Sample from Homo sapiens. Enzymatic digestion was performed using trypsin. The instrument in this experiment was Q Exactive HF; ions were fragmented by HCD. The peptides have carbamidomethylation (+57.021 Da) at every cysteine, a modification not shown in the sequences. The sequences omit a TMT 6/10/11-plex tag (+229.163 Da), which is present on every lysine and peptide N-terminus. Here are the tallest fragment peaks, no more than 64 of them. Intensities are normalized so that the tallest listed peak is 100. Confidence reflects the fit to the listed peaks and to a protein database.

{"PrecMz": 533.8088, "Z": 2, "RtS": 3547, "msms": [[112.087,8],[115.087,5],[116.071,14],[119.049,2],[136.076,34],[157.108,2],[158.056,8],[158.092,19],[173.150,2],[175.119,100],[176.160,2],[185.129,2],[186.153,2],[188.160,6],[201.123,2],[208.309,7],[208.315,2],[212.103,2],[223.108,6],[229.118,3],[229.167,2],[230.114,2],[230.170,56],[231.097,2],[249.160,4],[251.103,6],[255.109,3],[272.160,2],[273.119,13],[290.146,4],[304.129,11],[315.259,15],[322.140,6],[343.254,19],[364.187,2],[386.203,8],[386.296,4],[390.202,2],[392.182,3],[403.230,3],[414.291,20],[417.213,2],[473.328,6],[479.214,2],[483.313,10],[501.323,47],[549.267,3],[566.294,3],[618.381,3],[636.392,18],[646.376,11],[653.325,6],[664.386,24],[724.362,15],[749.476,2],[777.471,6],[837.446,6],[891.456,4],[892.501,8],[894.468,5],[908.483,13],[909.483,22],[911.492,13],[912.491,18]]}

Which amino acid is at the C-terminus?
That is arginine (R).

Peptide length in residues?
Residues: 7.

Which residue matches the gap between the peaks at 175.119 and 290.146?
Peak-to-peak difference 115.027; matches aspartate (D), residue mass 115.027.

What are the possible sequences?
1. LASYLDR (99%)

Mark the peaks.
y(1) +R (175.119), y(2) +D (290.146), y(3) +L (403.230), y(4) +Y (566.294), y(5) +S (653.325), y(6) +A (724.362), b(1) +L (343.254), b(2) +A (414.291), b(3) +S (501.323), b(4) +Y (664.386), b(5) +L (777.471), b(6) +D (892.501), y(1)-H2O (157.108), y(1)-NH3 (158.092), y(2)-NH3 (273.119), y(3)-NH3 (386.203), y(4)-NH3 (549.267), b(3)-H2O (483.313), b(4)-H2O (646.376), a(1) (315.259), a(2) (386.296), a(3) (473.328), a(4) (636.392), a(5) (749.476), LD-CO internal (201.123), SY-CO internal (223.108), LD internal (229.118), SY internal (251.103), ASY-H2O internal (304.129), ASY internal (322.140), SYL internal (364.187), YLD internal (392.182), SYLD internal (479.214), immonium R-NH3 (112.087), immonium Y (136.076), whole tag (230.170)

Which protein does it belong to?
Keratin, type I cytoskeletal 18 (KRT18, P05783), residues 91 to 97.

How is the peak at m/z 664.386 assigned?
The m/z 664.386 peak is b(4), meaning the first 4 residues (LASY), charge 1+.